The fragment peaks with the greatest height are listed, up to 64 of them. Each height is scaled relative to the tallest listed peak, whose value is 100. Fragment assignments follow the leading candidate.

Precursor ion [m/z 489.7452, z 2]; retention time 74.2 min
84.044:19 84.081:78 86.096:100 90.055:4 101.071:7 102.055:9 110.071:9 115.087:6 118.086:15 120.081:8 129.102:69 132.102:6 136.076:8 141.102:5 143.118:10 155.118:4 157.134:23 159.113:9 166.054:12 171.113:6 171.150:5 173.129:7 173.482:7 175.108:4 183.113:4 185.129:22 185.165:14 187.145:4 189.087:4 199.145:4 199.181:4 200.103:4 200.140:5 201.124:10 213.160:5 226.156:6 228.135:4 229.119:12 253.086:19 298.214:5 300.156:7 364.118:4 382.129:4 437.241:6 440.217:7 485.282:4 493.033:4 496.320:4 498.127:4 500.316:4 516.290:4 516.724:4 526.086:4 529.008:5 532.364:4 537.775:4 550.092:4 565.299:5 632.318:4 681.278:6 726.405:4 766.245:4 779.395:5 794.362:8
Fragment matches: 84.044 Imm-E-H2O, 86.096 Imm-L/I, 102.055 Imm-E, 157.134 a2, 166.054 y1, 185.129 b2, 189.087 y2-CH4SO, 253.086 y2, 298.214 b3, 300.156 int IAD, 364.118 y3-H2O, 382.129 y3, 681.278 y6, 726.405 b7, 794.362 y7
Assignment: ALIADLESM[Oxidation]
Estimated probability: 99%
Modified residues: oxidation on M9; Elemental formula: C41H71N9O16S; Precursor mass error: +1.9 ppm; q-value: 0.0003; From protein: Dysbindin (DTNBP1, Q96EV8); Organism: Homo sapiens; Order not fixed by the main ion series: A1-L2, A4-L6

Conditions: The sample was prepared from Homo sapiens. The sample: run type: fraction series; strain: SK-N-MC expressing HLA-A*02:01; material: cells; health: Ewing sarcoma; treatment: interferon gamma; dose: 100 IU/mL; time: 24 h; extract: HLA class I peptides (bb7.2 immunoprecipitation); fraction: 9. The samples were not digested with a protease. The fragmentation method was HCD, and the measurements were made on Orbitrap Fusion.